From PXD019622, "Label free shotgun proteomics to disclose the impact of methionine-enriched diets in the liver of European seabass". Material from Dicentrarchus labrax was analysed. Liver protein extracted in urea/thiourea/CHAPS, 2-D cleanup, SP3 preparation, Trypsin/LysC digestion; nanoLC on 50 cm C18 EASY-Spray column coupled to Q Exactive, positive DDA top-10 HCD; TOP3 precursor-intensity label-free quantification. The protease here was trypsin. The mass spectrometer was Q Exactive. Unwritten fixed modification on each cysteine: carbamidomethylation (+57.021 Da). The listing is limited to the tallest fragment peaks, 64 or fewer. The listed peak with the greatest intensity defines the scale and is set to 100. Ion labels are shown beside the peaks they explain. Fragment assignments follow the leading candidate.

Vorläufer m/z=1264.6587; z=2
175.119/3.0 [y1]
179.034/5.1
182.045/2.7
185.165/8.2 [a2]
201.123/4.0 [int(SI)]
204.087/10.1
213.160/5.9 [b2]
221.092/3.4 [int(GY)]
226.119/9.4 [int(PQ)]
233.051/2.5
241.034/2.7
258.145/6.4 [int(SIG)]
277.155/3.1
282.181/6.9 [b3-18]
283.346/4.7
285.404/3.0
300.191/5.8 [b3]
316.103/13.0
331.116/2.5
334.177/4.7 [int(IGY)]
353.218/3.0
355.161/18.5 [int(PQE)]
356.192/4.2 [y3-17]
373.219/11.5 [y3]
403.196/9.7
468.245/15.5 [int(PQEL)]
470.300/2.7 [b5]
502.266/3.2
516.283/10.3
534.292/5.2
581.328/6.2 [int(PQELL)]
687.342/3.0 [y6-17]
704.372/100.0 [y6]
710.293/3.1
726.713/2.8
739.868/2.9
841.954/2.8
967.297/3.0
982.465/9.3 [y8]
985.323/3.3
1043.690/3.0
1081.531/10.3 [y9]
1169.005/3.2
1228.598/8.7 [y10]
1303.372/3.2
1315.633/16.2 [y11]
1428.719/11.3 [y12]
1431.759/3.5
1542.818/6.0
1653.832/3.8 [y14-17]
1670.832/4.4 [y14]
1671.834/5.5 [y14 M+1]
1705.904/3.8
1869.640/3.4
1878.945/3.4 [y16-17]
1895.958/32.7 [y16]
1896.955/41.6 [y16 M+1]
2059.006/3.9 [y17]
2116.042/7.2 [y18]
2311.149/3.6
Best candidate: LVSIGYPQELLSFVYDPSFPTR (very strong)
Modifications: none
Theoretical neutral mass: 2527.2999 Da
Precursor mass error: +1.2 ppm
Share of listed intensity explained: 75%
Backbone bonds with an ion: 14 of 21
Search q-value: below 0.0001
Protein's organism: Dicentrarchus labrax
Precursor neutral mass: 2527.303 Da
Residues the ladder does not order: L1-V2, P7-Q8, E9-L10, Y15-D16, P17-F19, P20-T21